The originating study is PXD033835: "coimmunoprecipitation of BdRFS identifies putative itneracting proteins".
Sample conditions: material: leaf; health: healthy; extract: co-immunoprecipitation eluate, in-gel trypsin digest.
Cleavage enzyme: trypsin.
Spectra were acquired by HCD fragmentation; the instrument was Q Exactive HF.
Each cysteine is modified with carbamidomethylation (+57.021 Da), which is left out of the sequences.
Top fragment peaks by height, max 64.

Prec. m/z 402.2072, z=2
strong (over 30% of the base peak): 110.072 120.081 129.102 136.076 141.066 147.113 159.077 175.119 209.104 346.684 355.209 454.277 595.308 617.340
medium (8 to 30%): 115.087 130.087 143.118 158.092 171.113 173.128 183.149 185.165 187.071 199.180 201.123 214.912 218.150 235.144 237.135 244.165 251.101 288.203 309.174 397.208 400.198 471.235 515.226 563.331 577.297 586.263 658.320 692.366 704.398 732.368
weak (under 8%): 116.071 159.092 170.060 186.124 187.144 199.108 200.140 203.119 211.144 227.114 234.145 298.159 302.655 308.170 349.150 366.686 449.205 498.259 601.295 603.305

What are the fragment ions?
110.072 -> imm. H, 129.102 -> y1-H2O+, 130.087 -> y1-NH3+, 136.076 -> imm. Y, 147.113 -> y1+, 159.077 -> a2+, 187.071 -> b2+, 200.140 -> y2-H2O+, 201.123 -> y2-NH3+, 218.150 -> y2+, 308.170 -> VHA internal, 309.174 -> y5++, 355.209 -> y3+, 366.686 -> y6++, 400.198 -> YVH internal, 449.205 -> b4+, 454.277 -> y4+, 471.235 -> YVHA internal, 515.226 -> DYVH internal, 586.263 -> b5+, 617.340 -> y5+, 732.368 -> y6+

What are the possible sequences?
ADYVHAK
Estimated probability: 99%

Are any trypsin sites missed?
There are none.

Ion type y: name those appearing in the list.
y1, y2, y3, y4, y5 and y6.